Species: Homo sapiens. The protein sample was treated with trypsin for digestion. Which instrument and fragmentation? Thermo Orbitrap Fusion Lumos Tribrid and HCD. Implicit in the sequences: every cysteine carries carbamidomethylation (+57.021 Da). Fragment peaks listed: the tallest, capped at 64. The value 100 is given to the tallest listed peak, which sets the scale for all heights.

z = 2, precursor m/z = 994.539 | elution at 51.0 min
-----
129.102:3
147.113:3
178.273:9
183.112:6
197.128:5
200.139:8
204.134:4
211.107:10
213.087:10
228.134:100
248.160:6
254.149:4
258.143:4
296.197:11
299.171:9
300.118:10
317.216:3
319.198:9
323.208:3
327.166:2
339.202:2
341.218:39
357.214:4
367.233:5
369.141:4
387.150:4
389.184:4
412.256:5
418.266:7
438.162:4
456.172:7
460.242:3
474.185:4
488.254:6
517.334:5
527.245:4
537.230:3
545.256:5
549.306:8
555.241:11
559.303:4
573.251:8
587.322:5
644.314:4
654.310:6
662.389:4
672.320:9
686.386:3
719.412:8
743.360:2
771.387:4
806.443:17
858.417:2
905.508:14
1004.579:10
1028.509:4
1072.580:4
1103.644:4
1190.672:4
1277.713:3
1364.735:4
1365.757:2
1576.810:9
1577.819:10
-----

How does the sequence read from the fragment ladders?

With m/z 994.539 and charge 2+, the precursor has a neutral mass of 1987.063 Da.

Reading from the C-terminal end, the y series starts at water plus a proton (19.018):
y1 147.113: +128.095 = K
y2 248.160: +101.047 = T
y3 319.198: +71.038 = A
y4 418.266: +99.068 = V
y5 549.306: +131.040 = M
y6 662.389: +113.083 = L/I
y7 719.412: +57.023 = G
y8 806.443: +87.031 = S
y9 905.508: +99.065 = V
y10 1004.579: +99.071 = V
y11 1103.644: +99.065 = V
y12 1190.672: +87.028 = S
y13 1277.713: +87.041 = S
y14 1364.735: +87.022 = S
y16 1576.810: +212.075 = a gap consistent with D + P
Subtracting the last y ion from MH+: 411.26 = an unread stretch

Beginning at a proton (1.007), read the b ions from the N-terminus:
b2 228.134: +227.127 = a gap consistent with A + R, or L/I + N, or Q + V
b3 341.218: +113.084 = L/I
b4 412.256: +71.038 = A

From these steps alone: [227.127 Da]LA[212.075 Da]SSSVVVSGLMVATK. I and L are not distinguished.

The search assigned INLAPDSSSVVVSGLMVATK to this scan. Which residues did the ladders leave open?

227.127: IN, 227.127 by calculation
212.075: PD, 212.080 by calculation
Total: 1987.066 Da calculated, 1987.063 Da from the precursor.

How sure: secure, 99%
Fragment matches:
147.113 → y1
248.160 → y2
319.198 → y3
418.266 → y4
549.306 → y5
662.389 → y6
719.412 → y7
806.443 → y8
905.508 → y9
1004.579 → y10
1103.644 → y11
1190.672 → y12
1277.713 → y13
1364.735 → y14
1576.810 → y16
228.134 → b2
341.218 → b3
412.256 → b4
129.102 → y1-H2O
211.107 → b2-NH3
323.208 → b3-H2O
200.139 → a2
213.087 → PD internal
258.143 → SGL internal
299.171 → NLA internal
300.118 → PDS internal
357.214 → VSGL internal
387.150 → PDSS internal
389.184 → SGLM internal
474.185 → PDSSS internal
573.251 → PDSSSV internal
1577.819 → y16 isotope